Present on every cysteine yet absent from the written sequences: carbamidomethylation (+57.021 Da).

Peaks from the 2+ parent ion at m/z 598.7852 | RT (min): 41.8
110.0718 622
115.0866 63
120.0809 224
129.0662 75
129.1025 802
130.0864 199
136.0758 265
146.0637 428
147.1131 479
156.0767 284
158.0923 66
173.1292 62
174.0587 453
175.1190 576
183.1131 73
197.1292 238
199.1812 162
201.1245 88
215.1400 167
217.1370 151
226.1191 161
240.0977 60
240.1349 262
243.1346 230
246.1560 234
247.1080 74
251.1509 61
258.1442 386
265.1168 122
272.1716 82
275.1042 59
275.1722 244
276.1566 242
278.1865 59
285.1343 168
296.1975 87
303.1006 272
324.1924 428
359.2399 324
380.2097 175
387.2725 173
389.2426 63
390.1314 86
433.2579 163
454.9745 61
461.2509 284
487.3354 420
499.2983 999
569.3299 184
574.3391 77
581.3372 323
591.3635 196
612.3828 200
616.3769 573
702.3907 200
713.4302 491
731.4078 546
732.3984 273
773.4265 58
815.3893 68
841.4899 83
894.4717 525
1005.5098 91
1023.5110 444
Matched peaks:
136.0758 → imm Y
146.0637 → a1
158.0923 → y1-NH3
174.0587 → b1
175.1190 → y1
246.1560 → y2
275.1042 → a2
303.1006 → b2
359.2399 → y3
487.3354 → y4
616.3769 → y5
731.4078 → y6
894.4717 → y7
1005.5098 → y8-H2O
1023.5110 → y8
What it could be: {"(ac)-MEYDEKLAR": "almost certain, 99%"}
Formula: C51H81N13O18S
Calculated mass: 1195.5543 Da
Bonds covered: 8 of 8
Protein's organism: Homo sapiens
Neutral mass: 1195.556 Da

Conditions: The sample comes from Homo sapiens. Which fragmentation method? HCD.